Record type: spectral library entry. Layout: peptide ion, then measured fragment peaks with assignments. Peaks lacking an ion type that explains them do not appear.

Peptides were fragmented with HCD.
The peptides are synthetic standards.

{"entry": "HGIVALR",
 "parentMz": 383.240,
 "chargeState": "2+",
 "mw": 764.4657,
 "peakList": [[110.0714, 80, "imm H"], [158.0926, 3, "y1-17"], [167.0927, 5, "a2"], [175.1190, 14, "y1"], [195.0876, 31, "b2"], [270.1814, 2, "internal GIV"], [271.1764, 3, "y2-17"], [280.1768, 1, "a3"], [288.2035, 1, "y2"], [290.1610, 7, "b3-18"], [308.1717, 10, "b3"], [341.2184, 3, "internal GIVA"], [342.2139, 4, "y3-17"], [359.2404, 6, "y3"], [374.2350, 11, "prec-18^2+"], [407.2404, 3, "b4"], [441.2812, 1, "y4-17"], [458.3086, 21, "y4"], [478.2773, 7, "b5"], [571.3928, 27, "y5"], [591.3613, 3, "b6"], [611.3930, 1, "y6-17"], [628.4141, 100, "y6"]]}
ID confidence: 99%